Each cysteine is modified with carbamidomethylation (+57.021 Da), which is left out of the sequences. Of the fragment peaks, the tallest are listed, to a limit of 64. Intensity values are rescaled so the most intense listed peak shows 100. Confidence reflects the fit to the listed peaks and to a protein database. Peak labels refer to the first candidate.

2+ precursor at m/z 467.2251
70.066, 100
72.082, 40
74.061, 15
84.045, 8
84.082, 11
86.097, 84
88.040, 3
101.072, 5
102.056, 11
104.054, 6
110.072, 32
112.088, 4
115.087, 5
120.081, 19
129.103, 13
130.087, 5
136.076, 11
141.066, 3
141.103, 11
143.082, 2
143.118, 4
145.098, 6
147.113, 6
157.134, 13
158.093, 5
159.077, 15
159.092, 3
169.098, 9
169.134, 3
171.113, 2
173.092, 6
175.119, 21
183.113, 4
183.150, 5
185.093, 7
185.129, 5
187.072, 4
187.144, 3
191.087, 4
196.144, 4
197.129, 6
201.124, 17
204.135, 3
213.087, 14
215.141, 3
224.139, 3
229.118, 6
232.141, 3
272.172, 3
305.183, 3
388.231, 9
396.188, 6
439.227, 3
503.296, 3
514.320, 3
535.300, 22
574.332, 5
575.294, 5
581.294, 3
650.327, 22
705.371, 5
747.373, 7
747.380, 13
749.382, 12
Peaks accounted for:
ion	m/z
imm P	70.07
imm V	72.08
y6	650.33
y5	535.30
y1	175.12
imm F	120.08
a2	159.08
y7	747.38
y4	388.23
y1-NH3	158.09
b2	187.07
imm R-NH3	112.09
a1	88.04
y2	232.14
Best hit: DAPDFGVGR, very high
PTMs: none; Formula: C40H60N12O14; Monoisotopic mass: 932.4352 Da; Backbone bonds with an ion: 6 of 8; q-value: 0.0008; Source protein: PRC-barrel domain protein (SRIMR7_35885, A0ABY3ZB54); Residues: 77-85; Protein's organism: Streptomyces rimosus; Stretches of unproven order: D1-A2, G6-V7

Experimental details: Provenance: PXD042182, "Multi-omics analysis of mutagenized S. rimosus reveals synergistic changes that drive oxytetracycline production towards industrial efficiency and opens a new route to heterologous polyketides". Taxon: Streptomyces rimosus subsp. rimosus. Recorded for this sample: material: cells. The proteins underwent trypsin digestion. Source instrument: Q Exactive HF. The software merged each recognised isotope cluster into one peak at charge 1.